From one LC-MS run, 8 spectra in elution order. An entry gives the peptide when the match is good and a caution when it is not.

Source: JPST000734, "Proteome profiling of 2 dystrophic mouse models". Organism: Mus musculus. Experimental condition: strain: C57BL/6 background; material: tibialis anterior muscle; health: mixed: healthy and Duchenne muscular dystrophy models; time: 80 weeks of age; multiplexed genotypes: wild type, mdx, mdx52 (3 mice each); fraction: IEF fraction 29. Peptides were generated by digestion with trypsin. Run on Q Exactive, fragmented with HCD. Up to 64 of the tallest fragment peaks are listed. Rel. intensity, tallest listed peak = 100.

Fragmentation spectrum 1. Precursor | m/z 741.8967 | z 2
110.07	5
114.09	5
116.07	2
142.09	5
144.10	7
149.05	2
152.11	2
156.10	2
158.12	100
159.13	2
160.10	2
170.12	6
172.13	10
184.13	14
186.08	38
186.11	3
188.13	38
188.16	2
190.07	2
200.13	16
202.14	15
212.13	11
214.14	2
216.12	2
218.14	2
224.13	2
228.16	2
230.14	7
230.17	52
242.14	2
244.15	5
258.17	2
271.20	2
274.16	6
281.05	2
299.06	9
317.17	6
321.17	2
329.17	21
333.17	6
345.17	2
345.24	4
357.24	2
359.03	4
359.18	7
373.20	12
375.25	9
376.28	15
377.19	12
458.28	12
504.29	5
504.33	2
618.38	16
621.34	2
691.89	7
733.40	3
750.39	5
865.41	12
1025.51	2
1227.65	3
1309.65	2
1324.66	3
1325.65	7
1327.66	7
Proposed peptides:
  [+229.1629]-K[+100.0160]YEDNQK[+229.1629], 40%
Annotated peaks:
110.07	5	unknown
114.09	5	unknown
116.07	2	unknown
142.09	5	unknown
144.10	7	unknown
149.05	2	unknown
152.11	2	unknown
156.10	2	unknown
158.12	100	unknown
159.13	2	unknown
160.10	2	unknown
170.12	6	unknown
172.13	10	unknown
184.13	14	unknown
186.08	38	unknown
186.11	3	unknown
188.13	38	unknown
188.16	2	unknown
190.07	2	unknown
200.13	16	unknown
202.14	15	unknown
212.13	11	unknown
214.14	2	unknown
216.12	2	unknown
218.14	2	unknown
224.13	2	unknown
228.16	2	unknown
230.14	7	unknown
230.17	52	intact tag
242.14	2	unknown
244.15	5	unknown
258.17	2	unknown
271.20	2	unknown
274.16	6	unknown
281.05	2	unknown
299.06	9	unknown
317.17	6	unknown
321.17	2	unknown
329.17	21	unknown
333.17	6	unknown
345.17	2	unknown
345.24	4	unknown
357.24	2	unknown
359.03	4	unknown
359.18	7	unknown
373.20	12	unknown
375.25	9	unknown
376.28	15	y1+
377.19	12	unknown
458.28	12	b1+
504.29	5	unknown
504.33	2	y2+
618.38	16	y3+
621.34	2	b2+
691.89	7	unknown
733.40	3	y4+
750.39	5	b3+
865.41	12	b4+
1025.51	2	y6+
1227.65	3	unknown
1309.65	2	unknown
1324.66	3	unknown
1325.65	7	unknown
1327.66	7	unknown

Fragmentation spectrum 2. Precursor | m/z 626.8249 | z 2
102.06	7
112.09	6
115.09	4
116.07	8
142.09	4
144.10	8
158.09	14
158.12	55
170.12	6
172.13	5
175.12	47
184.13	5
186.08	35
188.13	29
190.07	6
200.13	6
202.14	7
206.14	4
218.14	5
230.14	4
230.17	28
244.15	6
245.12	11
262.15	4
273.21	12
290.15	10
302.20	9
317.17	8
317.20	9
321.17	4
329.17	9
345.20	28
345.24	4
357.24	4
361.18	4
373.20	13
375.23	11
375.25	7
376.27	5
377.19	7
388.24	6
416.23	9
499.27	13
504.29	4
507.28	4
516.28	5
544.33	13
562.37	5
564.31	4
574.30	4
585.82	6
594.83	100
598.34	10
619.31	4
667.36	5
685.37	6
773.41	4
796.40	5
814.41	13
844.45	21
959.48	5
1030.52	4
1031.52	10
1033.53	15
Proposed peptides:
  [+229.1629]-DAM[+15.9949]VSQ[+0.9840]LSR, 98%
Mods: a TMT 6/10/11-plex tag on the N-terminus, oxidation on M3 and deamidation on Q6; Intensity explained: 47%
Annotated peaks:
102.06	7	unknown
112.09	6	imm(R-NH3)
115.09	4	unknown
116.07	8	unknown
142.09	4	unknown
144.10	8	unknown
158.09	14	y1-NH3+
158.12	55	unknown
170.12	6	unknown
172.13	5	unknown
175.12	47	y1+
184.13	5	unknown
186.08	35	unknown
188.13	29	unknown
190.07	6	unknown
200.13	6	unknown
202.14	7	unknown
206.14	4	unknown
218.14	5	unknown
230.14	4	unknown
230.17	28	intact tag
244.15	6	unknown
245.12	11	y2-NH3+
262.15	4	y2+
273.21	12	unknown
290.15	10	unknown
302.20	9	unknown
317.17	8	unknown
317.20	9	a1+
321.17	4	unknown
329.17	9	unknown
345.20	28	b1+
345.24	4	unknown
357.24	4	unknown
361.18	4	unknown
373.20	13	unknown
375.23	11	y3+
375.25	7	unknown
376.27	5	unknown
377.19	7	unknown
388.24	6	a2+
416.23	9	b2+
499.27	13	b3-CH4SO+
504.29	4	unknown
507.28	4	unknown
516.28	5	unknown
544.33	13	unknown
562.37	5	unknown
564.31	4	unknown
574.30	4	unknown
585.82	6	unknown
594.83	100	precursor-CH4SO++
598.34	10	b4-CH4SO+
619.31	4	unknown
667.36	5	unknown
685.37	6	b5-CH4SO+
773.41	4	y7-CH4SO+
796.40	5	unknown
814.41	13	b6-CH4SO+
844.45	21	y8-CH4SO+
959.48	5	unknown
1030.52	4	unknown
1031.52	10	unknown
1033.53	15	unknown

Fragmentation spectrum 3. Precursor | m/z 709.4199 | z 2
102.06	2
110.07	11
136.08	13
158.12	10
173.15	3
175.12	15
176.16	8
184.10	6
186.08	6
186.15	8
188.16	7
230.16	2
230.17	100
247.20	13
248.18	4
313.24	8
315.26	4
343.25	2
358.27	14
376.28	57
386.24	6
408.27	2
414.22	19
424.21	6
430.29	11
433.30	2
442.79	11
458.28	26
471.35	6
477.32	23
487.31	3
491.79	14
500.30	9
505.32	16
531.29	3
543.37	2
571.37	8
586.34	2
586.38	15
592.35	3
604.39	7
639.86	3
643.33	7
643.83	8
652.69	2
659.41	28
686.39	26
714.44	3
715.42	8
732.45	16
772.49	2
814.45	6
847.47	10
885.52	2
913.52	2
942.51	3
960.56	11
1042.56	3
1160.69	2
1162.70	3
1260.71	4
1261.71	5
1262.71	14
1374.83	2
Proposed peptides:
  [+229.1629]-K[+100.0160]LDQVEK[+229.1629], 90%
Mods: a TMT 6/10/11-plex tag on the N-terminus, succinylation on K1 and a TMT 6/10/11-plex tag on K7; Intensity explained: 53%
Annotated peaks:
102.06	2	imm(E)
110.07	11	unknown
136.08	13	unknown
158.12	10	unknown
173.15	3	unknown
175.12	15	unknown
176.16	8	unknown
184.10	6	unknown
186.08	6	unknown
186.15	8	unknown
188.16	7	unknown
230.16	2	unknown
230.17	100	intact tag
247.20	13	unknown
248.18	4	unknown
313.24	8	unknown
315.26	4	unknown
343.25	2	unknown
358.27	14	y1-H2O+
376.28	57	y1+
386.24	6	unknown
408.27	2	unknown
414.22	19	unknown
424.21	6	unknown
430.29	11	a1+
433.30	2	unknown
442.79	11	unknown
458.28	26	b1+
471.35	6	unknown
477.32	23	unknown
487.31	3	y2-H2O+
491.79	14	unknown
500.30	9	unknown
505.32	16	y2+
531.29	3	unknown
543.37	2	a2+
571.37	8	b2+
586.34	2	unknown
586.38	15	y3-H2O+
592.35	3	unknown
604.39	7	y3+
639.86	3	unknown
643.33	7	unknown
643.83	8	unknown
652.69	2	unknown
659.41	28	unknown
686.39	26	b3+
714.44	3	y4-H2O+
715.42	8	y4-NH3+
732.45	16	y4+
772.49	2	unknown
814.45	6	b4+
847.47	10	y5+
885.52	2	a5+
913.52	2	b5+
942.51	3	unknown
960.56	11	y6+
1042.56	3	b6+
1160.69	2	unknown
1162.70	3	unknown
1260.71	4	unknown
1261.71	5	unknown
1262.71	14	unknown
1374.83	2	unknown

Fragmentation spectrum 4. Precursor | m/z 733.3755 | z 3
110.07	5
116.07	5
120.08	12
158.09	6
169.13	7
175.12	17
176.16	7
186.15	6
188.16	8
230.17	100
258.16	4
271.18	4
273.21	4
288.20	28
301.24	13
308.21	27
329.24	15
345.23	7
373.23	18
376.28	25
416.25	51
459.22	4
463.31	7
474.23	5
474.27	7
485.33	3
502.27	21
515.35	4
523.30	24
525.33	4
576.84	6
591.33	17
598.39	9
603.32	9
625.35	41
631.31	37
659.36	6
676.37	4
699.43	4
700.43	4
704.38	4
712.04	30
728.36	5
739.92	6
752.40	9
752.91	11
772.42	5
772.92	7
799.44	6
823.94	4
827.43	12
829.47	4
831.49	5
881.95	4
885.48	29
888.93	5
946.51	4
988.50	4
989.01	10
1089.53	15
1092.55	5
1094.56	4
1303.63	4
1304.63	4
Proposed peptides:
  [+229.1629]-E[+14.0157]EEPVFDVDSEM[+15.9949]RK[+229.1629], 90%
Mods: a TMT 6/10/11-plex tag on the N-terminus, methylation on E1, oxidation on M12 and a TMT 6/10/11-plex tag on K14; Intensity explained: 43%
Annotated peaks:
110.07	5	unknown
116.07	5	unknown
120.08	12	imm(F)
158.09	6	unknown
169.13	7	unknown
175.12	17	unknown
176.16	7	unknown
186.15	6	unknown
188.16	8	unknown
230.17	100	intact tag
258.16	4	unknown
271.18	4	unknown
273.21	4	unknown
288.20	28	unknown
301.24	13	unknown
308.21	27	unknown
329.24	15	unknown
345.23	7	a1+
373.23	18	b1+
376.28	25	y1+
416.25	51	unknown
459.22	4	internal PVFD
463.31	7	unknown
474.23	5	unknown
474.27	7	a2+
485.33	3	unknown
502.27	21	b2+
515.35	4	y2-NH3+
523.30	24	unknown
525.33	4	unknown
576.84	6	unknown
591.33	17	unknown
598.39	9	unknown
603.32	9	a3+
625.35	41	unknown
631.31	37	b3+
659.36	6	unknown
676.37	4	unknown
699.43	4	unknown
700.43	4	unknown
704.38	4	unknown
712.04	30	precursor-CH4SO+++
728.36	5	b4+
739.92	6	unknown
752.40	9	unknown
752.91	11	unknown
772.42	5	unknown
772.92	7	unknown
799.44	6	a5+
823.94	4	unknown
827.43	12	b5+
829.47	4	unknown
831.49	5	y5-CH4SO+
881.95	4	unknown
885.48	29	unknown
888.93	5	unknown
946.51	4	y6-CH4SO+
988.50	4	unknown
989.01	10	unknown
1089.53	15	b7+
1092.55	5	y7-NH3+
1094.56	4	unknown
1303.63	4	b9+
1304.63	4	b9+ isotope

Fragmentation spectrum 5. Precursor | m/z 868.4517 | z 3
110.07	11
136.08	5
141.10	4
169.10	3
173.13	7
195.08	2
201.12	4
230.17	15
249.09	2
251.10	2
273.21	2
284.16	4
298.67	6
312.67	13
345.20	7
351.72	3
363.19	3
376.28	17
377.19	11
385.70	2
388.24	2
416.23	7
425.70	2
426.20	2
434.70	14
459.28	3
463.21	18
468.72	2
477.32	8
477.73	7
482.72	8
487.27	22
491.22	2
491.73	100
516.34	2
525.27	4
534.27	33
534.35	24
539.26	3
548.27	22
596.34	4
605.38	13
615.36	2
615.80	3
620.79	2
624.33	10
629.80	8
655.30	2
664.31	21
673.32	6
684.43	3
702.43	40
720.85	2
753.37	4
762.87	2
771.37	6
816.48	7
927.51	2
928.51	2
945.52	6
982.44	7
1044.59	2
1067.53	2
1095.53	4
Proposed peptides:
  [+229.1629]-N[+0.9840]AAHEDGGIYSLTVENPAGTK[+229.1629], 99%
Mods: a TMT 6/10/11-plex tag on the N-terminus, deamidation on N1 and a TMT 6/10/11-plex tag on K21; Intensity explained: 86%
Annotated peaks:
110.07	11	imm(H)
136.08	5	imm(Y)
141.10	4	internal PA-CO
169.10	3	internal PA
173.13	7	internal SL-CO
195.08	2	unknown
201.12	4	internal SL
230.17	15	intact tag
249.09	2	unknown
251.10	2	internal YS
273.21	2	unknown
284.16	4	unknown
298.67	6	unknown
312.67	13	b4++
345.20	7	b1+
351.72	3	y5++
363.19	3	unknown
376.28	17	y1+
377.19	11	b5++
385.70	2	unknown
388.24	2	a2+
416.23	7	b2+
425.70	2	b6-H2O++
426.20	2	unknown
434.70	14	b6++
459.28	3	a3+
463.21	18	b7++
468.72	2	unknown
477.32	8	y2+
477.73	7	unknown
482.72	8	b8-H2O++
487.27	22	b3+
491.22	2	unknown
491.73	100	b8++
516.34	2	y3-H2O+
525.27	4	unknown
534.27	33	unknown
534.35	24	y3+
539.26	3	b9-H2O++
548.27	22	b9++
596.34	4	a4+
605.38	13	y4+
615.36	2	unknown
615.80	3	unknown
620.79	2	b10-H2O++
624.33	10	b4+
629.80	8	b10++
655.30	2	unknown
664.31	21	b11-H2O++
673.32	6	b11++
684.43	3	y5-H2O+
702.43	40	y5+
720.85	2	b12-H2O++
753.37	4	b5+
762.87	2	unknown
771.37	6	b13-H2O++
816.48	7	y6+
927.51	2	y7-H2O+
928.51	2	y7-H2O+ isotope
945.52	6	y7+
982.44	7	b8+
1044.59	2	y8+
1067.53	2	a9+
1095.53	4	b9+

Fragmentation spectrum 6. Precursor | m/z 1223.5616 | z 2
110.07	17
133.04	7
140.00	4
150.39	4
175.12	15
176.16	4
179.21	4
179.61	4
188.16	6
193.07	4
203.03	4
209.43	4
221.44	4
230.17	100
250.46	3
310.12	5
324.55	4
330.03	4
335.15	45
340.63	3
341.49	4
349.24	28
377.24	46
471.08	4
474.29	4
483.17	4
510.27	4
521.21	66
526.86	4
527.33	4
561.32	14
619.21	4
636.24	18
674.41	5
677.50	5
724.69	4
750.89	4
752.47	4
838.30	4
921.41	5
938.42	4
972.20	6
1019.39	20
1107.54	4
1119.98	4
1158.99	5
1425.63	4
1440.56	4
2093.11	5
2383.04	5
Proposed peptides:
  [+229.1629]-FPSLHGDC[+57.0215]VALPNGDDGEC[+57.0215]R isolated at M+1, 90%
Mods: a TMT 6/10/11-plex tag on the N-terminus, carbamidomethylation on C8 and carbamidomethylation on C19; Intensity explained: 73%
Annotated peaks:
110.07	17	imm(H)
133.04	7	imm(C(cam))
140.00	4	unknown
150.39	4	unknown
175.12	15	y1+
176.16	4	unknown
179.21	4	unknown
179.61	4	unknown
188.16	6	unknown
193.07	4	unknown
203.03	4	unknown
209.43	4	unknown
221.44	4	unknown
230.17	100	intact tag
250.46	3	unknown
310.12	5	internal HGD
324.55	4	unknown
330.03	4	unknown
335.15	45	y2+
340.63	3	unknown
341.49	4	unknown
349.24	28	a1+
377.24	46	b1+
471.08	4	unknown
474.29	4	b2+
483.17	4	unknown
510.27	4	unknown
521.21	66	y4+
526.86	4	unknown
527.33	4	unknown
561.32	14	b3+
619.21	4	y5-NH3+
636.24	18	y5+
674.41	5	b4+
677.50	5	unknown
724.69	4	unknown
750.89	4	unknown
752.47	4	unknown
838.30	4	unknown
921.41	5	unknown
938.42	4	unknown
972.20	6	unknown
1019.39	20	y9+
1107.54	4	unknown
1119.98	4	unknown
1158.99	5	unknown
1425.63	4	unknown
1440.56	4	unknown
2093.11	5	unknown
2383.04	5	unknown

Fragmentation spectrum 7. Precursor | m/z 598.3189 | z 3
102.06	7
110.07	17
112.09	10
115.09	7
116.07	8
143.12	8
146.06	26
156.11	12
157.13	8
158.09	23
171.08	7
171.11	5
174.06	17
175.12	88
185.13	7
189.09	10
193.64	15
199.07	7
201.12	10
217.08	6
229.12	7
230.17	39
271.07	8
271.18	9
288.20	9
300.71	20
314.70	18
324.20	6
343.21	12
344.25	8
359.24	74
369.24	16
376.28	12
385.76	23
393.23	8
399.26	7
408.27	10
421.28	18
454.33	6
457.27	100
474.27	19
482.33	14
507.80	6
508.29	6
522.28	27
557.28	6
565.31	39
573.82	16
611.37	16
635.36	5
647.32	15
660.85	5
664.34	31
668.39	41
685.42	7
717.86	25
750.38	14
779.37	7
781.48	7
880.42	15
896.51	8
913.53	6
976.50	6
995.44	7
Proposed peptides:
  [+229.1629]-ENSSM[+15.9949]RLE[+14.0157]LDALR, 80%
  [+229.1629]-ENSSM[+15.9949]R[+14.0157]LELDALR, 10%
Annotated peaks, assuming the first:
102.06	7	imm(E)
110.07	17	unknown
112.09	10	imm(R-NH3)
115.09	7	unknown
116.07	8	unknown
143.12	8	unknown
146.06	26	unknown
156.11	12	unknown
157.13	8	unknown
158.09	23	y1-NH3+
171.08	7	unknown
171.11	5	unknown
174.06	17	unknown
175.12	88	y1+
185.13	7	unknown
189.09	10	unknown
193.64	15	unknown
199.07	7	unknown
201.12	10	unknown
217.08	6	unknown
229.12	7	unknown
230.17	39	intact tag
271.07	8	unknown
271.18	9	y2-NH3+
288.20	9	y2+
300.71	20	unknown
314.70	18	unknown
324.20	6	unknown
343.21	12	unknown
344.25	8	unknown
359.24	74	y3+
369.24	16	unknown
376.28	12	unknown
385.76	23	unknown
393.23	8	unknown
399.26	7	unknown
408.27	10	unknown
421.28	18	unknown
454.33	6	unknown
457.27	100	unknown
474.27	19	y4+
482.33	14	unknown
507.80	6	unknown
508.29	6	unknown
522.28	27	unknown
557.28	6	unknown
565.31	39	y9-NH3++
573.82	16	y9++
611.37	16	unknown
635.36	5	unknown
647.32	15	b4+
660.85	5	y11++
664.34	31	unknown
668.39	41	unknown
685.42	7	unknown
717.86	25	b10++
750.38	14	unknown
779.37	7	unknown
781.48	7	unknown
880.42	15	unknown
896.51	8	unknown
913.53	6	unknown
976.50	6	unknown
995.44	7	unknown

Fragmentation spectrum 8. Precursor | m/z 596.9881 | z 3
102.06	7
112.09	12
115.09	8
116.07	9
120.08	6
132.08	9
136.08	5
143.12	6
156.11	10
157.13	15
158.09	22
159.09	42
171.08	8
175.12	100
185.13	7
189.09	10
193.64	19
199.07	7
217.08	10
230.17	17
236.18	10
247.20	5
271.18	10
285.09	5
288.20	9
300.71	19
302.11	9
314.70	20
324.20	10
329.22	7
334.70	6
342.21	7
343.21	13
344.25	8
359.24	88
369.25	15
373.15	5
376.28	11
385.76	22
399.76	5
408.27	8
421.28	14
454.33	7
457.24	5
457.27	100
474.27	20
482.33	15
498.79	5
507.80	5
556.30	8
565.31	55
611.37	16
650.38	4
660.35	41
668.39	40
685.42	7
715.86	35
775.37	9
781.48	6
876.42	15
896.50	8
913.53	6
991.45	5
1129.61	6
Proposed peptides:
  [+229.1629]-RLEGLDTDWDALR, 99%
Mods: a TMT 6/10/11-plex tag on the N-terminus; Intensity explained: 80%; Termini: one end was not made by the enzyme
Annotated peaks:
102.06	7	imm(E)
112.09	12	imm(R-NH3)
115.09	8	unknown
116.07	9	unknown
120.08	6	unknown
132.08	9	unknown
136.08	5	unknown
143.12	6	unknown
156.11	10	unknown
157.13	15	internal AL-CO
158.09	22	y1-NH3+
159.09	42	imm(W)
171.08	8	unknown
175.12	100	y1+
185.13	7	internal AL
189.09	10	internal DT-CO
193.64	19	b1++
199.07	7	internal DT-H2O
217.08	10	internal DT
230.17	17	intact tag
236.18	10	unknown
247.20	5	unknown
271.18	10	y2-NH3+
285.09	5	unknown
288.20	9	y2+
300.71	19	unknown
302.11	9	internal DW
314.70	20	b3++
324.20	10	unknown
329.22	7	unknown
334.70	6	b4-NH3++
342.21	7	y3-NH3+
343.21	13	b4++
344.25	8	unknown
359.24	88	y3+
369.25	15	unknown
373.15	5	internal WDA
376.28	11	unknown
385.76	22	unknown
399.76	5	b5++
408.27	8	unknown
421.28	14	unknown
454.33	7	unknown
457.24	5	y4-NH3+
457.27	100	b6++
474.27	20	y4+
482.33	15	b2-NH3+
498.79	5	b7-H2O++
507.80	5	b7++
556.30	8	b8-H2O++
565.31	55	b8++
611.37	16	b3-NH3+
650.38	4	unknown
660.35	41	y5+
668.39	40	b4-NH3+
685.42	7	b4+
715.86	35	b10++
775.37	9	y6+
781.48	6	b5-NH3+
876.42	15	y7+
896.50	8	b6-NH3+
913.53	6	b6+
991.45	5	y8+
1129.61	6	b8+